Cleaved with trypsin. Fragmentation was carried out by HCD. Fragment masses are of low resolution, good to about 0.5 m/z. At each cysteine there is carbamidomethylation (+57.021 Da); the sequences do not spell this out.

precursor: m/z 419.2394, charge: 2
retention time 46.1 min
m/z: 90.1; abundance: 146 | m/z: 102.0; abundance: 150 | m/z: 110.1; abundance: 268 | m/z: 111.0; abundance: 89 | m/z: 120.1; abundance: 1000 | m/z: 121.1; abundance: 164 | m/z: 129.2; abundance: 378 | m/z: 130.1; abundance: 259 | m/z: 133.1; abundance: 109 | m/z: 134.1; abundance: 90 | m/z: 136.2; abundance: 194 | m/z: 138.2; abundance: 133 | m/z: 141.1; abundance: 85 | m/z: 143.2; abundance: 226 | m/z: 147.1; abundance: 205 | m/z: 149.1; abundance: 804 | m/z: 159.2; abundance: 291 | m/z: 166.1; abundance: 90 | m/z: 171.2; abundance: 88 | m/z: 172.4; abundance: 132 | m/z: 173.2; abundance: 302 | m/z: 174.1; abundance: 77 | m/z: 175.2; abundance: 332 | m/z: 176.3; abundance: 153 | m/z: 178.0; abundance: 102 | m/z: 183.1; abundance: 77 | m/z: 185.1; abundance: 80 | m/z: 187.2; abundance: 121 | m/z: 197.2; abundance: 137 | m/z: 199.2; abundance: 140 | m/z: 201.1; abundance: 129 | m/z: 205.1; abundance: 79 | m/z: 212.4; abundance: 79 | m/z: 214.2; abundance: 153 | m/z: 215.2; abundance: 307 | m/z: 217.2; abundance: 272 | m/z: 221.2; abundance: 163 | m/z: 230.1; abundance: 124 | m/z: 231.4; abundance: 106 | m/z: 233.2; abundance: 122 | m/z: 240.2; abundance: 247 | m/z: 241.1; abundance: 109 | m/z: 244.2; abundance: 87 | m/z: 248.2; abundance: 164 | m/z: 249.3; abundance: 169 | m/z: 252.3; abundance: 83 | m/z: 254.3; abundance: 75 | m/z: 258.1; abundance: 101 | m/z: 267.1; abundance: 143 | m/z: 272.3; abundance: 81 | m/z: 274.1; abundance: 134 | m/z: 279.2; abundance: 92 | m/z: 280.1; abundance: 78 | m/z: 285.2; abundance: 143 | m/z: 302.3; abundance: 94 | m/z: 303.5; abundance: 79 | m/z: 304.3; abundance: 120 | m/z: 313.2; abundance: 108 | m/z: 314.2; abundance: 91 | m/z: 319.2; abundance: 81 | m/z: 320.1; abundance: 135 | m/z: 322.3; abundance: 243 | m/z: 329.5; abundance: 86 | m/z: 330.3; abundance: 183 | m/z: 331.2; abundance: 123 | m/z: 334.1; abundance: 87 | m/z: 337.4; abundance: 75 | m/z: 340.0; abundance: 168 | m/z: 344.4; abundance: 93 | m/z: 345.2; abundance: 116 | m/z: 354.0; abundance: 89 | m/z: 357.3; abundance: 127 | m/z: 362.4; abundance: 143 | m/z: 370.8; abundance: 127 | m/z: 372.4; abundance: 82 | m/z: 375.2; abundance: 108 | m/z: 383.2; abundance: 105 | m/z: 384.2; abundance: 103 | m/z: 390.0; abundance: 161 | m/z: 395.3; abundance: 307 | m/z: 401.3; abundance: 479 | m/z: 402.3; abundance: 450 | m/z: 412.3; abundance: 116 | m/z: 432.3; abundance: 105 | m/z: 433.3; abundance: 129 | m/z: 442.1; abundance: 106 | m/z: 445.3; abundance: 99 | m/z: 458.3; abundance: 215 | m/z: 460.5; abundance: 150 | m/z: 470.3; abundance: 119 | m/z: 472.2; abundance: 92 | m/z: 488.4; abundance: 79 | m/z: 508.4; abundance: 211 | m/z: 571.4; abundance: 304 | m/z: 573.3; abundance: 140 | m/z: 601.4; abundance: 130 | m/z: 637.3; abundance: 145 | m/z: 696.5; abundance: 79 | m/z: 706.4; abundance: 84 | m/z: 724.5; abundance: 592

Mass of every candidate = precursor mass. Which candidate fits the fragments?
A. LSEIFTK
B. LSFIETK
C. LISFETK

Select A (LSEIFTK).

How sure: 99%
Peak labels: imm(F) 120.1, y6 724.5, y1-H2O 129.2, y3 395.3, a2 173.2, y4 508.4, y1 147.1, b3 330.3, y2 248.2, y5 637.3, b2 201.1, a3 302.3, b2-H2O 183.1